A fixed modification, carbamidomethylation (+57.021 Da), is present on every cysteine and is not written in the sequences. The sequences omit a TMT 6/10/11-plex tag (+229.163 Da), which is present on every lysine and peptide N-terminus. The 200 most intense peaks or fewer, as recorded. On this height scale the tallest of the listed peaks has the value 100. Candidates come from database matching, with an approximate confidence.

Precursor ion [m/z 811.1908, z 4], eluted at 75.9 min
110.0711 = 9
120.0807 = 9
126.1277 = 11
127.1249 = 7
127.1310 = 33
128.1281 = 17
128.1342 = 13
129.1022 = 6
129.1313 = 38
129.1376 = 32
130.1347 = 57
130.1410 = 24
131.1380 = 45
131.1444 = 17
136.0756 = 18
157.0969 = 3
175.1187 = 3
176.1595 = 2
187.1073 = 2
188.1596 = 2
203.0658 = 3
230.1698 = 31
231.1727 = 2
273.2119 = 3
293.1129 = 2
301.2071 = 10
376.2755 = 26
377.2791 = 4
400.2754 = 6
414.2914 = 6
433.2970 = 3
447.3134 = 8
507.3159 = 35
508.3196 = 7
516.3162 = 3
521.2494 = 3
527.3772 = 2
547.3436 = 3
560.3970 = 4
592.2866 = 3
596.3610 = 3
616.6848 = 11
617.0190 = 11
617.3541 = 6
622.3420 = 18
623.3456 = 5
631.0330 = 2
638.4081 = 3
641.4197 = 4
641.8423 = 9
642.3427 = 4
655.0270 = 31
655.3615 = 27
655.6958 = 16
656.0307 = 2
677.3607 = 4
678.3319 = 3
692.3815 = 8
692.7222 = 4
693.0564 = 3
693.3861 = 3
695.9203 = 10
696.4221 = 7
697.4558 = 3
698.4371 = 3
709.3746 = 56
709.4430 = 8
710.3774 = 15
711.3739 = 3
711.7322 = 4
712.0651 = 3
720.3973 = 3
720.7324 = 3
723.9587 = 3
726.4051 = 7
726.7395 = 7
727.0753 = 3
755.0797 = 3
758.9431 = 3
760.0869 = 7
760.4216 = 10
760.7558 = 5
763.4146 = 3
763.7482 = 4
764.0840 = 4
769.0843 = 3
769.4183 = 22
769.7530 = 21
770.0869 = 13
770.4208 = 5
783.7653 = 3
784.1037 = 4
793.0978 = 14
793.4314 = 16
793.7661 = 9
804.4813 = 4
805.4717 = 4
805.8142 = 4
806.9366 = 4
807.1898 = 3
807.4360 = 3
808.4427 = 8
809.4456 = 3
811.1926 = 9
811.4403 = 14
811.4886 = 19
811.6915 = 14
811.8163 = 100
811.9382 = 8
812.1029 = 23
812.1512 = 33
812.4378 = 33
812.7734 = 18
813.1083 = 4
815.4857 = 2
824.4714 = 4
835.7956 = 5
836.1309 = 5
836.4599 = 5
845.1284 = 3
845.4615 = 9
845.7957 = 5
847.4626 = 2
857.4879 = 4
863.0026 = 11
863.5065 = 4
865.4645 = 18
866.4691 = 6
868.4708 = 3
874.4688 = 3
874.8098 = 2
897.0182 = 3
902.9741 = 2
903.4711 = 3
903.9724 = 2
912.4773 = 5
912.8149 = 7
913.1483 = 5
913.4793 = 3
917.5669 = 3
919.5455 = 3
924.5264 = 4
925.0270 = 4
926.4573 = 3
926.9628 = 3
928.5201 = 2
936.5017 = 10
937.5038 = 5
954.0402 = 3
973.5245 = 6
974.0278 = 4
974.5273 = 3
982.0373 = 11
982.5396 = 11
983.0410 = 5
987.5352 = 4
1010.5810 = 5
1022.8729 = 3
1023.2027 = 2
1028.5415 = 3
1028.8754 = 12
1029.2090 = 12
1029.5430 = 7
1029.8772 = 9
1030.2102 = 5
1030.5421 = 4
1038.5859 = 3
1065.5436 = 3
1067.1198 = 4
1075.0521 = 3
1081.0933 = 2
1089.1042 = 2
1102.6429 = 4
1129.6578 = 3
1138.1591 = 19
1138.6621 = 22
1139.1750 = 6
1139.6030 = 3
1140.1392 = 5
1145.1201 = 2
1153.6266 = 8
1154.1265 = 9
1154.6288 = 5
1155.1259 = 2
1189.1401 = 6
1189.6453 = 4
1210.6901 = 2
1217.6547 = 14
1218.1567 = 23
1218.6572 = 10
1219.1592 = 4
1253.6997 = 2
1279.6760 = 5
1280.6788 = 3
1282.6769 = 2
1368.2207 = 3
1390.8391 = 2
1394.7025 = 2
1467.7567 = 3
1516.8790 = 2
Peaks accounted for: 126.13: reporter | 127.12: reporter | 127.13: reporter | 128.13: reporter | 128.13: reporter | 129.10: GV-CO internal | 129.13: reporter | 129.14: reporter | 130.13: reporter | 130.14: reporter | 131.14: reporter | 131.14: reporter | 136.08: imm. Y | 157.10: GV internal | 187.11: VS internal | 203.07: SD internal | 230.17: cleaved tag | 231.17: cleaved tag iso1 | 273.21: a1+ | 293.11: YE internal | 301.21: b1+ | 376.28: y1+ | 377.28: y1+ iso1 | 400.28: b2+ | 507.32: y2+ | 508.32: y2+ iso1 | 516.32: b9+++ | 616.68: b11+++ | 617.02: b11+++ iso1 | 617.35: b11+++ iso2 | 622.34: y3+ | 623.35: y3+ iso1 | 638.41: b7++ | 655.03: b12+++ | 655.36: b12+++ iso1 | 655.70: b12+++ iso2 | 656.03: b12+++ iso3 | 692.38: b4+ | 693.39: b4+ iso1 | 695.92: b8++ | 696.42: b8++ iso1 | 709.37: y4+ | 710.38: y4+ iso1 | 711.37: y20++++ | 726.41: b14+++ | 726.74: b14+++ iso1 | 727.08: b14+++ iso2 | 769.42: b15+++ | 769.75: b15+++ iso1 | 770.09: b15+++ iso2 | 770.42: b15+++ iso3 | 793.10: b16+++ | 793.43: b16+++ iso1 | 793.77: b16+++ iso2 | 805.47: b5+ | 806.94: precursor-NH3++++ | 807.19: precursor-NH3++++ iso1 | 807.44: precursor-NH3++++ iso2 | 808.44: y5+ | 809.45: y5+ iso1 | 811.19: precursor++++ | 811.44: precursor++++ iso1 | 811.69: precursor++++ iso2 | 811.94: precursor++++ iso3 | 845.13: b18+++ | 865.46: y6+ | 866.47: y6+ iso1 | 912.48: b20+++ | 912.81: b20+++ iso1 | 913.15: b20+++ iso2 | 913.48: b20+++ iso3 | 924.53: b11++ | 925.03: b11++ iso1 | 926.46: y14++ | 926.96: y14++ iso1 | 936.50: y7+ | 937.50: y7+ iso1 | 973.52: b12-NH3++ | 974.03: b12-NH3++ iso1 | 974.53: b12-NH3++ iso2 | 982.04: b12++ | 982.54: b12++ iso1 | 983.04: b12++ iso2 | 1038.59: b13++ | 1065.54: y8+ | 1089.10: b14++ | 1145.12: b15-NH3++ | 1153.63: b15++ | 1154.13: b15++ iso1 | 1154.63: b15++ iso2 | 1155.13: b15++ iso3 | 1189.14: b16++ | 1189.65: b16++ iso1 | 1217.65: b17++ | 1218.16: b17++ iso1 | 1218.66: b17++ iso2 | 1219.16: b17++ iso3 | 1279.68: y10+ | 1280.68: y10+ iso1 | 1368.22: b20++ | 1390.84: b8+ | 1394.70: y11+
Match: AVYELLKDRWDDLTEAGVSDMK
Est. probability: 0.99
Modifications: only the fixed ones
Molecular formula: C136[13C]12H236N31[15N]3O44S
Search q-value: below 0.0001
Protein: Podocalyxin (Podxl, Q9R0M4)
Protein positions: 368-389
Organism: Mus musculus
Another precursor seems to contribute: AILNYIATKYDLYGK/3 at m/z 811.82, with 414.29: b2+ | 433.30: y2+ | 527.38: b3+ | 596.36: y3+ | 641.42: b4+ | 709.44: y4+ | 804.48: b5+ | 824.47: y5+ | 917.57: b6+ | 987.54: y6+ | 1516.88: y9+

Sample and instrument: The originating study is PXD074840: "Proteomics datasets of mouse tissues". The sample was prepared from Mus musculus. Protease for the digest: trypsin. The instrument in this experiment was Orbitrap Exploris 240; ions were fragmented by HCD.